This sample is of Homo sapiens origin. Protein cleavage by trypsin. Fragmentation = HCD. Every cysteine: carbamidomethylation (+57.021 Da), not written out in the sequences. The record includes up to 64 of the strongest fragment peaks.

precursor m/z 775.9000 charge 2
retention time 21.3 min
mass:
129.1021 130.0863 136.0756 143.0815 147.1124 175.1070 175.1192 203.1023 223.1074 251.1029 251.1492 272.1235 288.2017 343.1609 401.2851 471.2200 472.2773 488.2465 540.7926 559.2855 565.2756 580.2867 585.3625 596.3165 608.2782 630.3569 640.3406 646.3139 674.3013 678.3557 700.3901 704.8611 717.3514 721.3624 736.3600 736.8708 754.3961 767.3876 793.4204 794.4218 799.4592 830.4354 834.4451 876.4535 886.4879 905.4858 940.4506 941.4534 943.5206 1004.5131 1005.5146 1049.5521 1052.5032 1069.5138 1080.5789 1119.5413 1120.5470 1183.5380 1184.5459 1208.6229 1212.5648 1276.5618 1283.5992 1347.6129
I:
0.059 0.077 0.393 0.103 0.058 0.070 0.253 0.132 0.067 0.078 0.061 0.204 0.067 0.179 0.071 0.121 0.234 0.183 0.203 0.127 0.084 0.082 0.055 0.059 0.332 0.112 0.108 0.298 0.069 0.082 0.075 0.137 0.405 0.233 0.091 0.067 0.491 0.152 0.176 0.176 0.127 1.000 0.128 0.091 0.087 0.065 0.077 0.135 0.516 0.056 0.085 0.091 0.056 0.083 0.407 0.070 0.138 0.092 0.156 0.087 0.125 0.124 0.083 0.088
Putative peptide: [+43.0058]-VEAQHILASAPTDR
How sure: almost certain
Modified residues: carbamylation on the N-terminus; Precursor mass error: +0.4 ppm; Species: Homo sapiens
Peak labels:
ion	m/z
b1	143.0815
y1	175.1192
internal-HI	251.1492
b2	272.1235
b3	343.1609
b4	471.2200
y4	488.2465
y10²⁺	540.7926
y5	559.2855
a5	580.2867
b5	608.2782
y12²⁺	640.3406
y6	646.3139
y13²⁺	704.8611
y7	717.3514
b6	721.3624
precursor-NH3²⁺	767.3876
y8	830.4354
b7	834.4451
b8	905.4858
y9	943.5206
y10	1080.5789